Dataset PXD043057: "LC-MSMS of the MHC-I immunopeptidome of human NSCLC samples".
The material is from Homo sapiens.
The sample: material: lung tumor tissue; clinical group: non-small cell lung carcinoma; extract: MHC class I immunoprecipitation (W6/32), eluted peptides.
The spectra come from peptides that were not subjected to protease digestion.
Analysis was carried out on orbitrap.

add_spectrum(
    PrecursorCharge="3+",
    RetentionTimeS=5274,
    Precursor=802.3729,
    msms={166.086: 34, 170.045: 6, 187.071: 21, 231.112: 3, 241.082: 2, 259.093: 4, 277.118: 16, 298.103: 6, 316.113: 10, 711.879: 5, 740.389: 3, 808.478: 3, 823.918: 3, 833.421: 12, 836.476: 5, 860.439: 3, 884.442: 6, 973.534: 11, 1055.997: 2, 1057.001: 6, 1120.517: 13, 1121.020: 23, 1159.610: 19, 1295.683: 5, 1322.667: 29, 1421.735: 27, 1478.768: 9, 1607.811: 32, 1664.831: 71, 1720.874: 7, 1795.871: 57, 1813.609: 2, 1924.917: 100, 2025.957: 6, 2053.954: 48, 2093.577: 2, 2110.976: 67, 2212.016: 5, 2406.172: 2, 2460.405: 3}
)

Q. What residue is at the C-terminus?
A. Phenylalanine [F].

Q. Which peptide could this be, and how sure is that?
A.
1. YAKRAFVHWYVGEGMEEGEF, near certain

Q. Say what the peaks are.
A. y1 (166.086); int(GE) (187.071); int(EE-H2O) (241.082); int(EE) (259.093); y2-H2O (277.118); int(EEG-H2O) (298.103); int(EEG) (316.113); a7 (808.478); b14-H2O(2+) (823.918); b7 (836.476); b8 (973.534); b18(2+) (1055.997); b19(2+) (1120.517); b19(2+) isotope (1121.020); b9 (1159.610); b10 (1322.667); b11 (1421.735); b12 (1478.768); b13 (1607.811); b14 (1664.831); b15 (1795.871); b16 (1924.917); a17 (2025.957); b17 (2053.954); b18 (2110.976)